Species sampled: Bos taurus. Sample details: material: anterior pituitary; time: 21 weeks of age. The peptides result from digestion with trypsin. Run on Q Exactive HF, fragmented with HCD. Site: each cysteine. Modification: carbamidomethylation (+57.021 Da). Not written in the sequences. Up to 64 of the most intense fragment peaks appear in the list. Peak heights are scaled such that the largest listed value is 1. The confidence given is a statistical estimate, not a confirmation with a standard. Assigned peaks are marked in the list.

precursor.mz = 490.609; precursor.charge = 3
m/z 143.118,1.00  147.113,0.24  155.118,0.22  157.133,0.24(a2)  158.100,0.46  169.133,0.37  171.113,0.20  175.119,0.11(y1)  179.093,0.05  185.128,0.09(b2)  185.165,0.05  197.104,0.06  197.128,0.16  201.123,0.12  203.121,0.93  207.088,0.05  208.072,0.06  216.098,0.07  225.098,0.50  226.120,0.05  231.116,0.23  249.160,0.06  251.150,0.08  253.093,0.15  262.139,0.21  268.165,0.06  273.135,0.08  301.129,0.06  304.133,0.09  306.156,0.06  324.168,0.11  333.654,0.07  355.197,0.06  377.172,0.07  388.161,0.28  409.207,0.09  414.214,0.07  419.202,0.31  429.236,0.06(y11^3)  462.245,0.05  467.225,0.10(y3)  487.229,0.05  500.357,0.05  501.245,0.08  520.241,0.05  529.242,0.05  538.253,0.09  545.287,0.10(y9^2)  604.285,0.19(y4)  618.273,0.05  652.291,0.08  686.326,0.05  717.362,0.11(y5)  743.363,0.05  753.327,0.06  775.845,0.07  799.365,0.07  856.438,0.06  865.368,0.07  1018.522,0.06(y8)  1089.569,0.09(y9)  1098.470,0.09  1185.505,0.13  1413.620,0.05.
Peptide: ALPVASTLLHYER [fairly high]
PTMs: none | Chemical formula: C67H108N18O19 | Theoretical neutral mass: 1468.8038 Da | Matched intensity: 13% | Cleavages seen: 7 of 12 | Source protein: Papilin (PAPLN, A0AAA9RVQ1) | Location: 265-277 | Neutral mass: 1468.805 Da